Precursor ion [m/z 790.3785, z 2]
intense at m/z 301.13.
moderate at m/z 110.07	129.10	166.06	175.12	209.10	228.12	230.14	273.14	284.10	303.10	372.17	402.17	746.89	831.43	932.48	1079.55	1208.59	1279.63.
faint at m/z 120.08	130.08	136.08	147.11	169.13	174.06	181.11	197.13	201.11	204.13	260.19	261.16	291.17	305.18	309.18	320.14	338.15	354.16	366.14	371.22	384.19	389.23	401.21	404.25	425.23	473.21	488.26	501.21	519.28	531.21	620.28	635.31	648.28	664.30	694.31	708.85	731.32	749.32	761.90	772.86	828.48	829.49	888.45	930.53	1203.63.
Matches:
1. YHAEFTPVFSPER: confident, 99%
Chemical formula: C74H102N18O21; Calculated mass: 1578.7467 Da; Precursor error: -2.7 ppm; Share of listed intensity explained: 63%; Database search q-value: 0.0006; Observed mass: 1578.742 Da; Residues the ladder does not order: P7-V8, F9-S10, P11-E12
Peak identities:
mz,ion
175.12,y1
401.21,y3
635.31,y5
831.43,y7
932.48,y8
1079.55,y9
1208.59,y10
1279.63,y11
708.85,y12++
301.13,b2
372.17,b3
501.21,b4
648.28,b5
749.32,b6
384.19,y3-NH3
354.16,b3-H2O
731.32,b6-H2O
273.14,a2
473.21,a4
620.28,a5
181.11,internal HA-CO
197.13,internal PV
209.10,internal HA
320.14,internal HAE-H2O
338.15,internal HAE
110.07,H immonium
120.08,F immonium
136.08,Y immonium

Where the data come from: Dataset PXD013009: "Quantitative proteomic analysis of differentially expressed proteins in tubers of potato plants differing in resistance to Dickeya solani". This one is from Solanum tuberosum. Recorded for this sample: material: tuber tissue. Protein cleavage by trypsin. Instrument | Q Exactive.